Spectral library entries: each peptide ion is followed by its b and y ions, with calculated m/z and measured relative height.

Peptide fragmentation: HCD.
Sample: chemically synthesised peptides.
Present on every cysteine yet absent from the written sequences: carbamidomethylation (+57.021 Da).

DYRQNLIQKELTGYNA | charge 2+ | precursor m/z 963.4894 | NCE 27
525.230 = 25 y5 / 638.314 = 25 y6 / 644.836 = 25 b10²⁺ / 701.378 = 12 b11²⁺ / 751.902 = 12 b12²⁺ / 790.384 = 38 b6 / 861.944 = 38 b14²⁺ / 895.452 = 25 y8
903.468 = 100 b7 / 905.976 = 100 y15²⁺ / 918.966 = 50 b15²⁺ / 1023.511 = 25 y9 / 1031.527 = 62 b8 / 1159.622 = 25 b9 / 1288.664 = 12 b10

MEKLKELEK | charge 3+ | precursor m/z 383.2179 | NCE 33
147.113 = 100 y1 / 261.090 = 10 b2 / 276.155 = 33 y2 / 380.234 = 5 y6²⁺ / 389.239 = 42 y3 / 444.282 = 23 y7²⁺ / 501.270 = 10 b8²⁺ / 502.269 = 5 b4
508.803 = 18 y8²⁺ / 518.282 = 58 y4 / 646.377 = 54 y5 / 759.461 = 62 y6

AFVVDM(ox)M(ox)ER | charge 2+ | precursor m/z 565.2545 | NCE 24
175.119 = 3 y1 / 219.113 = 70 b2 / 304.162 = 2 y2 / 318.181 = 50 b3 / 357.133 = 2 y5²⁺ / 406.667 = 10 y6²⁺ / 417.250 = 8 b4 / 451.197 = 3 y3
456.202 = 50 y7²⁺ / 529.736 = 8 y8²⁺ / 532.277 = 2 b5 / 598.232 = 10 y4 / 713.259 = 73 y5 / 812.328 = 100 y6 / 911.396 = 54 y7

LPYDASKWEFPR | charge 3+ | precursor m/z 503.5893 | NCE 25
211.144 = 10 b2 / 272.172 = 3 y2 / 367.685 = 5 y5²⁺ / 419.240 = 8 y3 / 475.248 = 5 y7²⁺ / 481.243 = 3 b8²⁺ / 489.234 = 3 b4 / 510.767 = 11 y8²⁺
548.283 = 10 y4 / 568.280 = 26 y9²⁺ / 649.812 = 72 y10²⁺ / 698.338 = 100 y11²⁺ / 734.362 = 11 y5 / 775.398 = 3 b7

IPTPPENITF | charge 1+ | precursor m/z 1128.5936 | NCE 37
166.086 = 3 y1 / 211.144 = 15 b2 / 267.134 = 8 y2 / 312.192 = 5 b3 / 409.245 = 4 b4 / 720.356 = 13 y6 / 749.383 = 8 b7 / 817.409 = 100 y7

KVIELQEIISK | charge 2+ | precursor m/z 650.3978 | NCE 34
147.113 = 25 y1 / 228.171 = 28 b2 / 234.145 = 100 y2 / 341.255 = 20 b3 / 347.229 = 40 y3 / 356.224 = 15 b6²⁺ / 420.745 = 5 b7²⁺ / 460.313 = 25 y4
470.297 = 10 b4 / 583.381 = 10 b5 / 589.356 = 15 y5 / 711.440 = 8 b6 / 717.414 = 15 y6 / 830.498 = 23 y7 / 840.483 = 25 b7 / 953.567 = 20 b8
959.541 = 28 y8 / 1066.651 = 5 b9 / 1072.625 = 58 y9 / 1171.693 = 18 y10

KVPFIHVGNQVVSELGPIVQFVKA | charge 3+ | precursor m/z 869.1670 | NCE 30
218.150 = 39 y2 / 228.171 = 36 b2 / 317.218 = 9 y3 / 361.721 = 4 b6²⁺ / 451.279 = 16 y8²⁺ / 464.287 = 20 y4 / 560.817 = 55 b10²⁺ / 592.345 = 20 y5
610.351 = 54 b11²⁺ / 659.885 = 34 b12²⁺ / 691.414 = 18 y6 / 703.401 = 18 b13²⁺ / 722.435 = 7 b6 / 767.922 = 39 b14²⁺ / 824.464 = 30 b15²⁺ / 852.975 = 25 b16²⁺
901.551 = 54 y8 / 958.572 = 100 y9 / 1071.656 = 32 y10 / 1120.626 = 9 b10 / 1189.665 = 30 y22²⁺ / 1200.699 = 12 y11 / 1219.695 = 7 b11 / 1287.731 = 37 y12
1386.799 = 20 y13

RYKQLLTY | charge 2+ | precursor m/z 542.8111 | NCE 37
182.081 = 95 y1 / 283.129 = 100 y2 / 288.666 = 15 b4²⁺ / 320.172 = 18 b2 / 345.208 = 47 b5²⁺ / 401.750 = 8 b6²⁺ / 448.267 = 44 b3 / 452.274 = 6 b7²⁺
576.325 = 58 b4 / 689.409 = 74 b5 / 802.493 = 38 b6 / 903.541 = 4 b7